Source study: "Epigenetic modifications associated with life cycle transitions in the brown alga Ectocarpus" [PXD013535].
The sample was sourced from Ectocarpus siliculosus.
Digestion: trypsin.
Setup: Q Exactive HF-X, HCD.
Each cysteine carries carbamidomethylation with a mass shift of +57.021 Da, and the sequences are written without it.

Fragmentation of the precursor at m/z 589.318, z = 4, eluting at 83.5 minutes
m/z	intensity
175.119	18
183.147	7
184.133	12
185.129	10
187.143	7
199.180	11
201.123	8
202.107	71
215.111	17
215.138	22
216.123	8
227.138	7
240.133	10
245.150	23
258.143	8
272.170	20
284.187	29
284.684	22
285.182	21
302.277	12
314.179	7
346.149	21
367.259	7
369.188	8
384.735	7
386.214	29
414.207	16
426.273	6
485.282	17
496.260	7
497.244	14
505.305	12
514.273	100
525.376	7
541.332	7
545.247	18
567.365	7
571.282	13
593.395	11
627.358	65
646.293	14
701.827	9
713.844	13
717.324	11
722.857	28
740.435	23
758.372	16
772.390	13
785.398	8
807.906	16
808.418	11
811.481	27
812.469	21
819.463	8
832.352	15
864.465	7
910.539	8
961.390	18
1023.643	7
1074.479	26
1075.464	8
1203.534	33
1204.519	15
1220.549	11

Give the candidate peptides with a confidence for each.
RAGEMTADEIEKLVAIIQNPR
ID confidence: 99%

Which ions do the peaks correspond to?
514.273 y4, 627.358 y5, 1203.534 b11, 386.214 y3, 722.857 b13 2+, 811.481 y7, 1074.479 b10, 740.435 y6, 272.170 y2, 961.390 b9, 545.247 b5, 175.119 y1, 414.207 b4, 807.906 b15 2+, 832.352 b8, 646.293 b6, 497.244 y4-NH3, 713.844 b13-H2O 2+, 772.390 b14 2+, 717.324 b7, 240.133 internal EK-H2O, 185.129 internal AI, 910.539 y8, 819.463 y14 2+, 369.188 y3-NH3, 258.143 internal EK, 864.465 b16 2+, 1023.643 y9, 314.179 y5 2+, 496.260 y4-H2O

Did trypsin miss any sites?
The count is 2, after R1 and K12.

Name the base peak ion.
That's y4 at m/z 514.273, in other words the last 4 residues (QNPR), charge 1+.

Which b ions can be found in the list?
b4, b5, b6, b7, b8, b9, b10, b11, b13, b14, b15 and b16.

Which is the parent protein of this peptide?
40S ribosomal protein S18 (Esi_0174_0006, D8LGL2), residues 95 to 115.